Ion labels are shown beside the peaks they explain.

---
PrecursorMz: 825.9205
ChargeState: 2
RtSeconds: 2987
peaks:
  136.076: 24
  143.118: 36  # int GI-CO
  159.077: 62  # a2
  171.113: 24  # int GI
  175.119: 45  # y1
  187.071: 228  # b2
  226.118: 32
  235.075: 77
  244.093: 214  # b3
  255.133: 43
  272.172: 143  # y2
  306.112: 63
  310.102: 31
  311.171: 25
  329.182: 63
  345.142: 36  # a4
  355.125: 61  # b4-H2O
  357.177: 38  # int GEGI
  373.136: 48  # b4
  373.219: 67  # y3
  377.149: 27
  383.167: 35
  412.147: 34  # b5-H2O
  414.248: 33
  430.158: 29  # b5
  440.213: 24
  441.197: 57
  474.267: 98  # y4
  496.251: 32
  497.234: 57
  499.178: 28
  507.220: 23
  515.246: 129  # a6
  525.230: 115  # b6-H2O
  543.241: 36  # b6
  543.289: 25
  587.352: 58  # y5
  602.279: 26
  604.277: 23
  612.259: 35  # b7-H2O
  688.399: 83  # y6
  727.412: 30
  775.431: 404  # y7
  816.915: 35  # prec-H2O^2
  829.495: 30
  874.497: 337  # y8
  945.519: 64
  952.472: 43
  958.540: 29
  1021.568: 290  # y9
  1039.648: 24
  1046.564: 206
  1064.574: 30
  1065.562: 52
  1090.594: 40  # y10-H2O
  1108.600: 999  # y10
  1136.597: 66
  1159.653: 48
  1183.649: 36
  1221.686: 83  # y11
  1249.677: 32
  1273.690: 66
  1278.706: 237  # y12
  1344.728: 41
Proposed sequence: GEGEGISFVSTLTTPR, near certain, 99%
Mods: none
Monoisotopic mass: 1649.8261 Da
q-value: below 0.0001
Protein match: Cytochrome c oxidase subunit 2 (ctaC, Q0KES8)

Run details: Source species: Cupriavidus necator H16. The sample: strain: H16 (DSM 428); genome: GCA_000009285.2; material: whole cells; setting: chemostat steady state; medium: minimal medium, ammonium limitation (fructose carbon source); dilution rate: 0.20 per hour. Protease used: trypsin. Fragmentation: HCD; instrument: Q Exactive HF.